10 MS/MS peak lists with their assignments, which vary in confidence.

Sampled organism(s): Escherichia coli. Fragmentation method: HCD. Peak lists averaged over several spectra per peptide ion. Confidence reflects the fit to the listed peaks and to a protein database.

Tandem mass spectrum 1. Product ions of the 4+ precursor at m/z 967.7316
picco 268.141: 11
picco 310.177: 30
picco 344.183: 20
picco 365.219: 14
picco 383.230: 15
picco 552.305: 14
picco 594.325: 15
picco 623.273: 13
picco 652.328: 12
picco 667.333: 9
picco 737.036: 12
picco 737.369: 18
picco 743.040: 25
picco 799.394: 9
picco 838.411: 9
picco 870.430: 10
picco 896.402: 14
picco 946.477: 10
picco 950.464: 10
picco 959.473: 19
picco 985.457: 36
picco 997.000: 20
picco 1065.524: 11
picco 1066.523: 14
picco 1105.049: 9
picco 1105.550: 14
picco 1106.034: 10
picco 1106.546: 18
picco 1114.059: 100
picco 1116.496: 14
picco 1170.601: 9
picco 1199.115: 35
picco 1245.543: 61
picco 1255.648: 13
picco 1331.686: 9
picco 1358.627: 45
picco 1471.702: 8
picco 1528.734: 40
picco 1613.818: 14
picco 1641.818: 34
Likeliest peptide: E[Glu->pyro-Glu]RPGVMFADMELIGIPHTIVLGDRNLDNDDIEYK 0.99
Cleavages seen: 18 of 33; Source protein: Proline--tRNA ligase (proS, P16659); Residues: 514-547; Residues whose order the peaks leave open: E1-R2, P3-M6, I19-D27, N28-D29, I31-E32, Y33-K34
Ions assigned:
- 268.141: b2
- 310.177: y2
- 552.305: y4
- 623.273: b11++
- 652.328: b6
- 667.333: y5
- 743.040: y19+++
- 799.394: b7
- 870.430: b8
- 896.402: y7
- 946.477: y16++
- 985.457: b9
- 997.000: y17++
- 1065.524: y18++
- 1105.049: y19-H2O++
- 1105.550: y19-NH3++
- 1106.034: y19-NH3++ M+1
- 1106.546: y19-NH3++ M+2
- 1114.059: y19++
- 1116.496: b10
- 1170.601: y20++
- 1199.115: y21++
- 1245.543: b11
- 1255.648: y22++
- 1358.627: b12
- 1471.702: b13
- 1528.734: b14
- 1613.818: a15
- 1641.818: b15

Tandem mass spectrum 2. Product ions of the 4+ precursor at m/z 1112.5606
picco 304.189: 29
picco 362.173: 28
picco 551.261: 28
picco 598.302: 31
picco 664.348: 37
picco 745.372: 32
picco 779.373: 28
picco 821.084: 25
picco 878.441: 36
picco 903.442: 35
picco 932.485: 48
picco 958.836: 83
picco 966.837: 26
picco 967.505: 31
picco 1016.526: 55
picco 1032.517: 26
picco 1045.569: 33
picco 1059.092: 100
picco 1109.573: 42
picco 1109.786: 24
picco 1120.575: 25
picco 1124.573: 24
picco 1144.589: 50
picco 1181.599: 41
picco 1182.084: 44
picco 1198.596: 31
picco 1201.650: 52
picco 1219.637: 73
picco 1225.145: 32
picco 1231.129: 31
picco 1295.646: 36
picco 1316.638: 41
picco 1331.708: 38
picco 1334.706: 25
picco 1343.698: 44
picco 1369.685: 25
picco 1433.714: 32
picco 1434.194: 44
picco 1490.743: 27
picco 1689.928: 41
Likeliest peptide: DVFVHFSAIQGN[Deamidated]GFKTLAEGQNVEFEIQDGQKGPAAVNVTAI 0.90
Cleavages seen: 14 of 41; Source protein: Cold shock-like protein CspC (cspC, P0A9Y6); Residues: 28-69; Residues whose order the peaks leave open: D1-F3, V4-H5, S7-A8, G11-N12, G13-A18, E19-Q21, F25-E26, I27-V39, T40-I42
Ions assigned:
- 304.189: y3
- 362.173: b3
- 598.302: b5
- 745.372: b6
- 821.084: b23+++
- 903.442: b8
- 967.505: b18++
- 1016.526: b9
- 1124.573: b21++
- 1144.589: b10
- 1181.599: b22++
- 1182.084: b22++ M+1
- 1231.129: b23++
- 1295.646: b24++
- 1316.638: b12
- 1433.714: b26++
- 1434.194: b26++ M+1

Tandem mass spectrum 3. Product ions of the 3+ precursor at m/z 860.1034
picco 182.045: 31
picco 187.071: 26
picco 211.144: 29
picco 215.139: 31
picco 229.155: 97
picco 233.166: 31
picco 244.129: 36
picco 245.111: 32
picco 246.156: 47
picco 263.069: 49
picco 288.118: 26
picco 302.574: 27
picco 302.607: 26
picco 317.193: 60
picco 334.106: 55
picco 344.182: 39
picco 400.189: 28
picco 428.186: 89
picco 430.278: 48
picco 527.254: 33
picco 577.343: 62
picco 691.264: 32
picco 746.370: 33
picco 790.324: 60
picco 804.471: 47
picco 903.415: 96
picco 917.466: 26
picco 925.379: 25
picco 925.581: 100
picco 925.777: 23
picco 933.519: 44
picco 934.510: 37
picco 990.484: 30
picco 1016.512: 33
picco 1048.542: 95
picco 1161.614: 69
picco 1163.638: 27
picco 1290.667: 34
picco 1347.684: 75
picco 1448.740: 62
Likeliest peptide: DM[Oxidation]ALEDVLIITGELDEN[Deamidated]LFLAAR 0.99
Cleavages seen: 11 of 22; Source protein: Large ribosomal subunit protein uL4 (rplD, P60723); Residues: 140-162; Residues whose order the peaks leave open: D1-M2, L4-D6, I10-D15, E16-L18, A22-R23
Ions assigned:
- 246.156: y2
- 263.069: b2
- 288.118: internal TGE
- 317.193: y3
- 334.106: b3
- 430.278: y4
- 577.343: y5
- 691.264: b6
- 790.324: b7
- 903.415: b8
- 917.466: y8-NH3
- 934.510: y8
- 1016.512: b9

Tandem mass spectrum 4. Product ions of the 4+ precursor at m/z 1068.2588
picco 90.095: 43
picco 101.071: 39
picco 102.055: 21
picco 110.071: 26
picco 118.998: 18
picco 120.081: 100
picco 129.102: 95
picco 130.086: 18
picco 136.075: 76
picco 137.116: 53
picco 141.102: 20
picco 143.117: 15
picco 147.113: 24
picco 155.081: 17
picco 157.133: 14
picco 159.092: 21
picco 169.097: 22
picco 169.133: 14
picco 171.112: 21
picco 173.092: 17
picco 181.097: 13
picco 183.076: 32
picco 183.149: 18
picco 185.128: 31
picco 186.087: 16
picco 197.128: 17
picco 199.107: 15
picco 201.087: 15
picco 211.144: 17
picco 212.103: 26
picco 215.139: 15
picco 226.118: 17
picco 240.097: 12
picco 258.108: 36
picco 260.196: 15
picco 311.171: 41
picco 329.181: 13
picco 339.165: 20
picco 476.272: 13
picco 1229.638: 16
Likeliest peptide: EAGVQEADFLAN[Deamidated]VDKLSEDAFDDQCTGANPRYPLISELK 0.45; alternatively EAGVQEADFLANVDKLSEDAFDDQCTGAN[Deamidated]PRYPLISELK 0.15; alternatively other 0.40
The doubt is over which residue is modified.
Ions assigned (first sequence):
- 101.071: imm(Q)
- 102.055: a1
- 120.081: imm(F)
- 129.102: y1-H2O
- 130.086: y1-NH3
- 136.075: imm(Y)
- 147.113: y1
- 173.092: a2
- 183.076: b2-H2O
- 201.087: b2
- 240.097: b3-H2O
- 258.108: b3
- 260.196: y2
- 339.165: b4-H2O
- 476.272: y4

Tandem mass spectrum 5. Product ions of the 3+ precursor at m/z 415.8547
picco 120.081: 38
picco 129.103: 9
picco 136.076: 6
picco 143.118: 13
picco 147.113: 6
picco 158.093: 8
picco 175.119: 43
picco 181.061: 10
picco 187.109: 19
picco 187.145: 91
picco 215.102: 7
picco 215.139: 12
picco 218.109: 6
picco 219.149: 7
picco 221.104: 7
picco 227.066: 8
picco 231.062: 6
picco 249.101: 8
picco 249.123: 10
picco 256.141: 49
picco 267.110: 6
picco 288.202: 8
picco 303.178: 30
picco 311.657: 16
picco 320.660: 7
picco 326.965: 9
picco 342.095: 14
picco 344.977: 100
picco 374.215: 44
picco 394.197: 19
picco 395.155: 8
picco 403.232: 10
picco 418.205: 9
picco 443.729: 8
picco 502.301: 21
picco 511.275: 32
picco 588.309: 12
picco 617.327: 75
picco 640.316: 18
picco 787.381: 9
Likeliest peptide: EN[Deamidated]DVFEHAGAR 0.99
Cleavages seen: 7 of 10; Source protein: Fe(3+) dicitrate transport protein FecA (fecA, P13036); Residues: 127-137; Residues whose order the peaks leave open: E1-D3, G9-A10
Ions assigned:
- 120.081: imm(F)
- 158.093: y1-NH3
- 175.119: y1
- 187.109: internal DV-CO
- 215.102: internal DV
- 227.066: b2-H2O
- 231.062: internal N[Deamidated]D
- 249.101: internal EH-H2O
- 256.141: y5++
- 267.110: internal EH
- 303.178: y3
- 311.657: y6-H2O++
- 320.660: y6++
- 342.095: b3-H2O
- 374.215: y4
- 394.197: y7++
- 443.729: y8++
- 511.275: y5
- 640.316: y6
- 787.381: y7

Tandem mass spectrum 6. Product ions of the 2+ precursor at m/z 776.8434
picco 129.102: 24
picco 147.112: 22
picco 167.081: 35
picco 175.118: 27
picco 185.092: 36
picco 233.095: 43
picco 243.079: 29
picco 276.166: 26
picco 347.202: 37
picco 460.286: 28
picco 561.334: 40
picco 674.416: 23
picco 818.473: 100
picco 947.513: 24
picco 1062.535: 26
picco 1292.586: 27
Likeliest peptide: EMDDN[Deamidated]EGSLTLATR 0.99
Cleavages seen: 10 of 13; Source protein: Bifunctional purine biosynthesis protein PurH (purH, P15639); Residues: 159-172; Residues whose order the peaks leave open: E1-M2, G7-S8
Ions assigned:
- 175.118: y1
- 233.095: a2
- 243.079: b2-H2O
- 276.166: y2
- 347.202: y3
- 460.286: y4
- 561.334: y5
- 674.416: y6
- 818.473: y8
- 947.513: y9
- 1062.535: y10
- 1292.586: y12

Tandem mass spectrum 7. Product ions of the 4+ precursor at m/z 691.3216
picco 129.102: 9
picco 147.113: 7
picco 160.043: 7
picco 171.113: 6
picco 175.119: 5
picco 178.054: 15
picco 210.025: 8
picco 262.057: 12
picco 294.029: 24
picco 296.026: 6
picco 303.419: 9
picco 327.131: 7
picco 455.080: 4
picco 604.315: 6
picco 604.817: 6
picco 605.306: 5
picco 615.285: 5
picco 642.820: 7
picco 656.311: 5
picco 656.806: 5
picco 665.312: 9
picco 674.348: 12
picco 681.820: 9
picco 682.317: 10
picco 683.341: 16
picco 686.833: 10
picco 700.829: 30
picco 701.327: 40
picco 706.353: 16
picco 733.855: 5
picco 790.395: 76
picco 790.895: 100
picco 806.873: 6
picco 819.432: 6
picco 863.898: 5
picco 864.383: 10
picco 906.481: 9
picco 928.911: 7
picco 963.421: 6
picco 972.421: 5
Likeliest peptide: DRGDLRQSNGETAPN[Deamidated]DESINNM[Oxidation]LAK 0.50; alternatively DRGDLRQSN[Deamidated]GETAPNDESINNM[Oxidation]LAK 0.40
The doubt is over which residue is modified.
Ions assigned (first sequence):
- 129.102: y1-H2O
- 147.113: y1
- 656.311: b12-H2O++
- 656.806: b12-NH3++
- 665.312: b12++
- 681.820: y12++
- 682.317: y12++ M+1
- 700.829: b13++
- 701.327: b13++ M+1
- 706.353: y6
- 806.873: b15++
- 819.432: y7
- 864.383: b16++
- 906.481: y8
- 928.911: b17++
- 963.421: b18-H2O++
- 972.421: b18++

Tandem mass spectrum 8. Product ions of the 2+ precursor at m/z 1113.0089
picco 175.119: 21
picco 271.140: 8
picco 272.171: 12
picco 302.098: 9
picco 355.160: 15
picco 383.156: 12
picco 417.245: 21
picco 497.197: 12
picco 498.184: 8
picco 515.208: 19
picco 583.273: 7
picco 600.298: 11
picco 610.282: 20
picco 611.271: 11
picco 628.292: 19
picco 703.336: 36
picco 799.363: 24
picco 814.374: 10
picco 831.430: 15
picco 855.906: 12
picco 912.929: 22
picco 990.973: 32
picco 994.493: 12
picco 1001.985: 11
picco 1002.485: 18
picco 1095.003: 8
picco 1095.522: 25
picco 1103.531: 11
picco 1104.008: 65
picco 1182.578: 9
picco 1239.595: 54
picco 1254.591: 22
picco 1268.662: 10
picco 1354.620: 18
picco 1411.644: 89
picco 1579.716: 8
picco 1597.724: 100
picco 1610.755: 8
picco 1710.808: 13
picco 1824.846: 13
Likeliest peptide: EDGVNIWGDGSTYKGNDIER 0.99
Cleavages seen: 14 of 19; Source protein: Argininosuccinate synthase (argG, P0A6E4); Residues: 120-139; Residues whose order the peaks leave open: E1-D2, S11-T12, G15-D17, I18-E19
Ions assigned:
- 175.119: y1
- 271.140: internal GVN
- 302.098: b3
- 383.156: b4-H2O
- 417.245: y3
- 497.197: b5-H2O
- 498.184: b5-NH3
- 515.208: b5
- 583.273: y10-NH3++
- 600.298: a6
- 610.282: b6-H2O
- 611.271: b6-NH3
- 628.292: b6
- 703.336: y6
- 799.363: y14++
- 814.374: b7
- 831.430: y7
- 855.906: y15++
- 912.929: y16++
- 990.973: y18++
- 994.493: y8
- 1104.008: p-H2O++
- 1182.578: y10
- 1239.595: y11
- 1354.620: y12
- 1411.644: y13
- 1597.724: y14
- 1710.808: y15
- 1824.846: y16

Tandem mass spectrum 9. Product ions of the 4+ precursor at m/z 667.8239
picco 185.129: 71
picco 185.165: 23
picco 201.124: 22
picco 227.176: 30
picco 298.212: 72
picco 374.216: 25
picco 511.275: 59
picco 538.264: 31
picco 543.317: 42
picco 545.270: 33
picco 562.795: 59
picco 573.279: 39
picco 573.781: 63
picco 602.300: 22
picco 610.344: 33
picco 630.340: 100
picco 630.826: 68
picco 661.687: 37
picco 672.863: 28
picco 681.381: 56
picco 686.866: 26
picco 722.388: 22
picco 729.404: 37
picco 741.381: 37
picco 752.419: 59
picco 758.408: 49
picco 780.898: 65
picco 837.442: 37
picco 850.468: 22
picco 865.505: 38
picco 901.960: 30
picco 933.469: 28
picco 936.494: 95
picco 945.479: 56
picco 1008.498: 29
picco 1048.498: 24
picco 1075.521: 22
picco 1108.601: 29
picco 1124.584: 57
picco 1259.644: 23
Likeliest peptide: EDNKN[Deamidated]AENVKEFLQSYQSPEVAK 0.20; alternatively EDNKNAEN[Deamidated]VKEFLQSYQSPEVAK 0.20; alternatively EDN[Deamidated]KNAENVKEFLQSYQSPEVAK 0.20; alternatively other 0.40
The doubt is over which residue is modified.
Ions assigned (first sequence):
- 201.124: y2-NH3
- 543.317: y5
- 630.340: y6
- 741.381: y7-NH3
- 758.408: y7
- 1008.498: y9

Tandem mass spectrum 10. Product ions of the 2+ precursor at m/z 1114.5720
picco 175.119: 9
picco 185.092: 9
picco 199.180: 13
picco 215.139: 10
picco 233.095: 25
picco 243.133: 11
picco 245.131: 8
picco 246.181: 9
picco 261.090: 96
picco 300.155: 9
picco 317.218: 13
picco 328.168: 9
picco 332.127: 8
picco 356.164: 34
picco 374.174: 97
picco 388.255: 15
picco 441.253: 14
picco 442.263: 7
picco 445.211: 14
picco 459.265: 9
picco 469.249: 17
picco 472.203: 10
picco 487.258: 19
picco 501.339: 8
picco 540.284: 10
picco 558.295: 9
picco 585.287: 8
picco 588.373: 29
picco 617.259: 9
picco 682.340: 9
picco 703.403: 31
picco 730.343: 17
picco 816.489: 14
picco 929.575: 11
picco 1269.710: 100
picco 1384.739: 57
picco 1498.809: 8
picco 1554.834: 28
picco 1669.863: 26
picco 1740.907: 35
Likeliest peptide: EMLIADGIDPN[Deamidated]ELLN[Deamidated]SLAAVK 0.99
Cleavages seen: 13 of 20; Source protein: DNA-binding protein H-NS (hns, P0ACF8); Residues: 63-83; Residues whose order the peaks leave open: E1-M2, D6-G7, I8-E12, V20-K21
Ions assigned:
- 215.139: internal EL-CO
- 233.095: a2
- 243.133: internal EL
- 245.131: internal ML
- 246.181: y2
- 261.090: b2
- 300.155: internal IAD
- 317.218: y3
- 356.164: b3-H2O
- 374.174: b3
- 388.255: y4
- 459.265: a4
- 469.249: b4-H2O
- 487.258: b4
- 501.339: y5
- 540.284: b5-H2O
- 558.295: b5
- 588.373: y6
- 703.403: y7
- 730.343: b7
- 816.489: y8
- 929.575: y9
- 1498.809: y14